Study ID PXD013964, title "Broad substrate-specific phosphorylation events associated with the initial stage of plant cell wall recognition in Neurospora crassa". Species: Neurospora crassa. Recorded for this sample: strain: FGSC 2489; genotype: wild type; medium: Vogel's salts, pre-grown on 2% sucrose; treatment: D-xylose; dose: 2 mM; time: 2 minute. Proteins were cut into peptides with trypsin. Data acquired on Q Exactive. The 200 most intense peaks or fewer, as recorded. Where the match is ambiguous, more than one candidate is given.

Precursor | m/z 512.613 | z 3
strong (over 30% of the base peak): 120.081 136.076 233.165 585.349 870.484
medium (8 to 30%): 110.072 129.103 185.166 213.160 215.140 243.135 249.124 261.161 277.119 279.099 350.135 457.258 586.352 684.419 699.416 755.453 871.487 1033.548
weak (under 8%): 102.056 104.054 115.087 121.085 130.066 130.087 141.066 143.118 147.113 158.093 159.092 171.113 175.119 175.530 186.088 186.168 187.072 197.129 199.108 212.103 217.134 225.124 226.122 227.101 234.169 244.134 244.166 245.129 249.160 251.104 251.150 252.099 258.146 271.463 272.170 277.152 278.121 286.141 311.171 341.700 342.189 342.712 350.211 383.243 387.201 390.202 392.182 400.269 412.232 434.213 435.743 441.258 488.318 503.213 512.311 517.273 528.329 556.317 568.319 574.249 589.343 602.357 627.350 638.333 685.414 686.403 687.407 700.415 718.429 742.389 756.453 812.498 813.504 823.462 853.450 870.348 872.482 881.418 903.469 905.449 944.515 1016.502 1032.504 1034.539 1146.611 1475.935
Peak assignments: y1 +K = 147.11 | y2 +P = 244.17 | y3 +R = 400.27 | y4 +Q = 528.33 | y5 +G = 585.35 | y6 +V = 684.42 | y6 2+ = 342.71 | y7 +A = 755.45 | y8 +D = 870.48 | y8 2+ = 435.74 | y9 +Y = 1033.55 | y9 2+ = 517.27 | y10 +L = 1146.61 | y11 2+ +E = 638.33 | b2 +LF = 261.16 | b3 +E = 390.20 | y1-H2O = 129.10 | y1-NH3 = 130.09 | y3-NH3 = 383.24 | y5-NH3 = 568.32 | y8-NH3 = 853.45 | y9-NH3 = 1016.50 | a2 = 233.17 | internal AV-CO = 143.12 | internal GQ-CO = 158.09 | internal AV = 171.11 | internal GQ = 186.09 | internal DA = 187.07 | internal EL-CO = 215.14 | internal EL-H2O = 225.12 | internal EL = 243.14 | internal FE-CO = 249.12 | internal YD-CO = 251.10 | internal FE = 277.12 | internal YD = 279.10 | internal DAV = 286.14 | internal GQR = 342.19 | internal YDA = 350.14 | internal LYD = 392.18 | internal VGQR = 441.26 | Imm-E = 102.06 | Imm-F = 120.08 | Imm-Y = 136.08 | Imm-F isotope = 121.09 | a2 isotope = 234.17 | internal FE isotope = 278.12 | y5 isotope = 586.35 | y7 isotope = 756.45 | y8 isotope = 871.49
Match: LFELYDAVGQRPK [99%]
PTMs: none
Chemical formula: C71H110N18O20
Monoisotopic mass: 1534.8144 Da
Source protein: Glutathione S-transferase (NCU04676, Q1K6E9)
Organism: Neurospora crassa
Order not fixed by the main ion series: L1-F2